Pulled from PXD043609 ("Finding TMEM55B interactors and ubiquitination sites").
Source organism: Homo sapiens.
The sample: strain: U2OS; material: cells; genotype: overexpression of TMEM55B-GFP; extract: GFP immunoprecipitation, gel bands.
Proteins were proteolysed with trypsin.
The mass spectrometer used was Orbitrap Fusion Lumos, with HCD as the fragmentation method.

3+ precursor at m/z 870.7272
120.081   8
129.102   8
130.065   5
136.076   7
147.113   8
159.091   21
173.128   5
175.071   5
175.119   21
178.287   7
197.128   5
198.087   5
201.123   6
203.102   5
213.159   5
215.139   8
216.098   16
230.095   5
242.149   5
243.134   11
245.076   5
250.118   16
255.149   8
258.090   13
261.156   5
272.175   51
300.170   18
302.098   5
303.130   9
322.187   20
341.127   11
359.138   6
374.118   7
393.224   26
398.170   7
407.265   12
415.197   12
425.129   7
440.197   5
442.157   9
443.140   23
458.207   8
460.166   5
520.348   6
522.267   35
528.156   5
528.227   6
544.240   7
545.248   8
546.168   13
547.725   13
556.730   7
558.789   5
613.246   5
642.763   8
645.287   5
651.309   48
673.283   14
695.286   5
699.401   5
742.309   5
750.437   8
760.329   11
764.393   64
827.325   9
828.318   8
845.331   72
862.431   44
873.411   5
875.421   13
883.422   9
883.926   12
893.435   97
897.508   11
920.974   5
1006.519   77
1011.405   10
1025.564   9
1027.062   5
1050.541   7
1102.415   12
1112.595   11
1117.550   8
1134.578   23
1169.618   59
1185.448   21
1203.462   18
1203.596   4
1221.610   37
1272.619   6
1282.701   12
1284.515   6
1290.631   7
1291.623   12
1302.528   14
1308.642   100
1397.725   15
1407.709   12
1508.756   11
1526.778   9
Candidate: WIDEEGDPC[+57.0215]TVSSQLELEEAFR
Confidence in the match: confident
Runners-up: none in contention
Theoretical neutral mass: 2609.1592 Da; Error: +0.2 ppm; Explained intensity: 70%; Source protein: Protein kinase C iota type (PRKCI, P41743); Location: 70-91; Organism: Homo sapiens; Residues the ladder does not order: W1-I2, G6-D7, P8-C9
Peaks accounted for: {"120.081": "imm(F)", "159.091": "imm(W)", "173.128": "internal-TV-CO", "175.071": "internal-SS", "175.119": "y1", "198.087": "internal-SQ-H2O", "201.123": "internal-TV", "215.139": "internal-LE-CO", "216.098": "internal-SQ", "230.095": "internal-PC[+57.0215]-CO", "242.149": "internal-QL", "243.134": "internal-LE", "245.076": "internal-DE", "258.090": "internal-PC[+57.0215]", "272.175": "a2", "300.170": "b2", "302.098": "internal-EGD", "303.130": "internal-SSQ", "322.187": "y2", "341.127": "internal-PC[+57.0215]T-H2O", "359.138": "internal-PC[+57.0215]T", "374.118": "internal-DEE", "393.224": "y3", "415.197": "b3", "458.207": "internal-PC[+57.0215]TV", "522.267": "y4", "544.240": "b4", "558.789": "y9-H2O++", "645.287": "a5", "651.309": "y5", "673.283": "b5", "764.393": "y6", "827.325": "b7-H2O", "845.331": "b7", "875.421": "y7-H2O", "883.422": "y15++", "883.926": "y15++ isotope", "893.435": "y7", "1006.519": "y8", "1102.415": "b9", "1117.550": "y9-NH3", "1134.578": "y9", "1185.448": "b10-H2O", "1203.462": "b10", "1203.596": "y10-H2O", "1221.610": "y10", "1284.515": "b11-H2O", "1290.631": "y11-H2O", "1291.623": "y11-NH3", "1302.528": "b11", "1308.642": "y11", "1407.709": "y12", "1508.756": "y13"}